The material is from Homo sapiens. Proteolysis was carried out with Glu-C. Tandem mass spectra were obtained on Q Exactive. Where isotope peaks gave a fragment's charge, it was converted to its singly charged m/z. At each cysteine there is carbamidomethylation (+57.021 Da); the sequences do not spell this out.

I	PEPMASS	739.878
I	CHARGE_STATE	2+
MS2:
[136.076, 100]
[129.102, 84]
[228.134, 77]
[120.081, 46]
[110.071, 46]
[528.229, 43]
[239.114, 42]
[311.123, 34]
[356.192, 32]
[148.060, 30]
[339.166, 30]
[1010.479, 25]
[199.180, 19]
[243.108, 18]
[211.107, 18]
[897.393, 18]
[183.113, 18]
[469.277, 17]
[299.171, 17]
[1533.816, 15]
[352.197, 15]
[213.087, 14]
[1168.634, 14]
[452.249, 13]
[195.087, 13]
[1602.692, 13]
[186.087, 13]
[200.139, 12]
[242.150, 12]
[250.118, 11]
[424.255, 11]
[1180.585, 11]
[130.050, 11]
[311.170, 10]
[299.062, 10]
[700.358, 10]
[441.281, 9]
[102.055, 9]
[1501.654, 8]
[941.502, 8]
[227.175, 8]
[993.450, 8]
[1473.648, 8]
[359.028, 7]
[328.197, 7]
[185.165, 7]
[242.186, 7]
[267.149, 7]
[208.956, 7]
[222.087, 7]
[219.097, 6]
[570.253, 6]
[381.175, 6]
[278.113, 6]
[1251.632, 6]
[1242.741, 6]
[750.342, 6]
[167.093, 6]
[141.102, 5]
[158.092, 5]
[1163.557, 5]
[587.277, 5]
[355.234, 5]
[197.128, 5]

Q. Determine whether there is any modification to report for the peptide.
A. No, nothing to report.

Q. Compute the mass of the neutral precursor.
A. 1477.741 Da [(m/z − 1.00728) × 2].

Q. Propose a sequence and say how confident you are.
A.
#1 LNAGIIKTDQNYE (very high)

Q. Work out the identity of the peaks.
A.
m/z 148.060: y1
m/z 311.123: y2
m/z 897.393: y7
m/z 1010.479: y8
m/z 1180.585: y10
m/z 1251.632: y11
m/z 228.134: b2
m/z 299.171: b3
m/z 356.192: b4
m/z 469.277: b5
m/z 1168.634: b11
m/z 130.050: y1-H2O
m/z 993.450: y8-NH3
m/z 1163.557: y10-NH3
m/z 211.107: b2-NH3
m/z 339.166: b4-NH3
m/z 452.249: b5-NH3
m/z 200.139: a2
m/z 328.197: a4
m/z 441.281: a5
m/z 158.092: int NA-CO
m/z 186.087: int NA
m/z 199.180: int II-CO
m/z 227.175: int II
m/z 242.150: int AGI
m/z 242.186: int IK
m/z 243.108: int QN
m/z 250.118: int NY-CO
m/z 278.113: int NY
m/z 355.234: int AGII
m/z 102.055: imm(E)
m/z 136.076: imm(Y)

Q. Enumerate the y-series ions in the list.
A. y1, y2, y7, y8, y10 and y11.

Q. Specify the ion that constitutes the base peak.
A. The peak at m/z 136.076 belongs to imm(Y), i.e. the immonium ion of tyrosine.

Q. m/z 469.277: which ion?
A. The annotation at m/z 469.277 is b5, which stands for the first 5 residues (LNAGI), charge 1+.

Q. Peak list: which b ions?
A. b2, b3, b4, b5 and b11.